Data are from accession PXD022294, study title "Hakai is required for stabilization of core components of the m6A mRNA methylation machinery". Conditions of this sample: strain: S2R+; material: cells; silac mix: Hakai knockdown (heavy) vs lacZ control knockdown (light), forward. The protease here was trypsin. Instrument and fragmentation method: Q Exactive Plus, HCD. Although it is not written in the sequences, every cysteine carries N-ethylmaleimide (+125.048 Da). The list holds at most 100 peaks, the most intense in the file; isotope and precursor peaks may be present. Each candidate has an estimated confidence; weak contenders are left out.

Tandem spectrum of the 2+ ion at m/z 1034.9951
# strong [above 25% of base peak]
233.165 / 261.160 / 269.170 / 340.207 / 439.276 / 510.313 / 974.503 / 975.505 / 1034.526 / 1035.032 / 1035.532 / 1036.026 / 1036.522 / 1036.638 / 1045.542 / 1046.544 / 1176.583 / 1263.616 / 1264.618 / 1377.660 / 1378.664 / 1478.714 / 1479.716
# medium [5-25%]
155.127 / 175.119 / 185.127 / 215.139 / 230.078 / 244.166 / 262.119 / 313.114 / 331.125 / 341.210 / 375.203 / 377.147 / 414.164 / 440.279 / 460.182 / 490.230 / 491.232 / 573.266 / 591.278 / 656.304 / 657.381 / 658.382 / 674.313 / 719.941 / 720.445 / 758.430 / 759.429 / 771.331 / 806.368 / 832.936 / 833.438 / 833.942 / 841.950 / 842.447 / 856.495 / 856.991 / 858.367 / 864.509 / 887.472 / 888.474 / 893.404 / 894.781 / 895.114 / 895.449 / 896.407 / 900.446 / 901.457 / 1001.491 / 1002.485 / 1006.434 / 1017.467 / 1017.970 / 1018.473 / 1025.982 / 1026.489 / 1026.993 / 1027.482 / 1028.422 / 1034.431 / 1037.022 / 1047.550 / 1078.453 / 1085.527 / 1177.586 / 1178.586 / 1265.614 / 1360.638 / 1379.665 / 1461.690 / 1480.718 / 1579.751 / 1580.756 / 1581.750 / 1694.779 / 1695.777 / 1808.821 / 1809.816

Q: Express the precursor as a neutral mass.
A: From (m/z − 1.00728) × 2 we get 2067.976 Da.

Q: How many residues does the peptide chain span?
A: It has 19 residues.

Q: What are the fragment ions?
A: y1 at 155.127; y2 at 269.170; y3 at 340.207; y4 at 439.276; y5 at 510.313; y6 at 657.381; y7 at 758.430; y8 at 887.472; y9 at 974.503; y10 at 1045.542; y11 at 1176.583; y12 at 1263.616; y13 at 1377.660; y14 at 1478.714; y15 at 1579.751; y16 at 1694.779; y17 at 1808.821; b2 at 261.160; b3 at 375.203; b4 at 490.230; b5 at 591.278; b7 at 806.368; b8 at 893.404; y13-17 at 1360.638; y14-17 at 1461.690; y17-17^2+ at 896.407; b5-18 at 573.266; b6-18 at 674.313; b9-18 at 1006.434; b10-17 at 1078.453; a2 at 233.165; p-18^2+ at 1025.982; int(ND) at 230.078; int(FN) at 262.119; int(NDT-18) at 313.114; int(NDT) at 331.125; int(FND) at 377.147; y3 M+1 at 341.210; y4 M+1 at 440.279; b4 M+1 at 491.232; y6 M+1 at 658.382; y7 M+1 at 759.429; y8 M+1 at 888.474; y9 M+1 at 975.505; p-18^2+ M+1 at 1026.489; p-18^2+ M+2 at 1026.993; y10 M+1 at 1046.544; y10 M+2 at 1047.550; y11 M+1 at 1177.586; y11 M+2 at 1178.586; y12 M+1 at 1264.618; y12 M+2 at 1265.614; y13 M+1 at 1378.664; y13 M+2 at 1379.665; y14 M+1 at 1479.716; y14 M+2 at 1480.718; y15 M+1 at 1580.756; y15 M+2 at 1581.750; y16 M+1 at 1695.777; y17 M+1 at 1809.816

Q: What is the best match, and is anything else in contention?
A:
#1 LFNDTTNSMASETFAVANK(+8) (0.99)

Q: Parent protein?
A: Ran GTPase-activating protein (RanGAP, Q9VIW3), residues 429 to 447.

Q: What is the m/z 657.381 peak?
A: Assignment for m/z 657.381: y6, i.e. the last 6 residues (FAVANK), charge 1+.

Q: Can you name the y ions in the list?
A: y1, y2, y3, y4, y5, y6, y7, y8, y9, y10, y11, y12, y13, y14, y15, y16 and y17.

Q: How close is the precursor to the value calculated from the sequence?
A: Using the theoretical m/z of 1034.9904, one obtains an error of +4.5 ppm.